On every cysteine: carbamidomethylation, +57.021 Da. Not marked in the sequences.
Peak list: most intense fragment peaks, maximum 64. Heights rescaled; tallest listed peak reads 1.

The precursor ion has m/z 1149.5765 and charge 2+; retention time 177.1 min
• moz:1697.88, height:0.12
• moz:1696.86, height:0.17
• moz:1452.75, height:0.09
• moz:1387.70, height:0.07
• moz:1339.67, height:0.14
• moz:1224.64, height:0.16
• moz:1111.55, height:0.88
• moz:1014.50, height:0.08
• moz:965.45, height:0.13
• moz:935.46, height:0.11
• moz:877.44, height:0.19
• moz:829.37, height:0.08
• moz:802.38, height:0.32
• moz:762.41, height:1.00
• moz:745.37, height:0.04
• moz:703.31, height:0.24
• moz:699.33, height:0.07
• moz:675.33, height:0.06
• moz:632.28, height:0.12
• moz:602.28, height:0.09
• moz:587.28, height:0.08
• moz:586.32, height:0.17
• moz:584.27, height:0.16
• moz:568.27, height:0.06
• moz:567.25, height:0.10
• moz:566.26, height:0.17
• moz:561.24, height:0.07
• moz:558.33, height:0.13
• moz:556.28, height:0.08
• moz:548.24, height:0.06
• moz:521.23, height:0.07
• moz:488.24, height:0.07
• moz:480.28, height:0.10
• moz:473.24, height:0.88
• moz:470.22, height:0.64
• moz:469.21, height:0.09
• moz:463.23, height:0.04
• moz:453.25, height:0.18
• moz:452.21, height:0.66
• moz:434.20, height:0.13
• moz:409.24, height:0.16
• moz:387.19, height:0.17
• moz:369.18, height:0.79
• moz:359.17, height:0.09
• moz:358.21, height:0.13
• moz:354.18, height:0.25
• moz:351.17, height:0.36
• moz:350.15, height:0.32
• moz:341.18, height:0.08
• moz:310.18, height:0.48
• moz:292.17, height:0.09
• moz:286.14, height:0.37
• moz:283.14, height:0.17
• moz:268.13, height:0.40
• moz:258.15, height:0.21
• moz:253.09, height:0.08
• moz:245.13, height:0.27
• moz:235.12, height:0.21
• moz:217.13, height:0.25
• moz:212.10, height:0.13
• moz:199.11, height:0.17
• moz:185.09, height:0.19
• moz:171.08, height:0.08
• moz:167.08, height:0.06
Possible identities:
  (fo)-IGSTTNPFLDIPHDPNAAVYK: probable, 90%
Modified residues: formylation on the N-terminus
Molecular formula: C104H156N26O33
Monoisotopic mass: 2297.1328 Da
Matched intensity: 74%
Backbone bonds with an ion: 16 of 20
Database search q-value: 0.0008
Taxon: Mus musculus
Measured neutral mass: 2297.138 Da
Ion assignments:
- y_2, 310.18
- y_3, 409.24
- y_4, 480.28
- y_7, 762.41
- y_8, 877.44
- y_9, 1014.50
- y_10, 1111.55
- y_10^2+, 556.28
- y_11, 1224.64
- y_12, 1339.67
- y_13, 1452.75
- y_15, 1696.86
- b_2, 199.11
- b_3, 286.14
- b_4, 387.19
- b_5, 488.24
- b_6, 602.28
- b_7, 699.33
- y_2-18, 292.17
- b_3-18, 268.13
- b_4-18, 369.18
- b_5-18, 470.22
- b_6-18, 584.27
- b_8-17, 829.37
- a_3, 258.15
- int(NP), 212.10
- int(PF-28), 217.13
- int(PH), 235.12
- int(PF), 245.13
- int(HD), 253.09
- int(PNA), 283.14
- int(PHD), 350.15
- int(PNAA), 354.18
- int(PFL), 358.21
- int(NPF), 359.17
- int(DIPH), 463.23
- int(PFLD), 473.24
- int(PHDPN), 561.24
- int(PFLDI), 586.32
- int(PHDPNA), 632.28

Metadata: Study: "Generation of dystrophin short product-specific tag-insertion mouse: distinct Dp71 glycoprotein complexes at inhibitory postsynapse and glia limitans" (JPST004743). Organism: Mus musculus. The protease used was trypsin. Peptides were fragmented with HCD and the spectra were recorded on Q Exactive.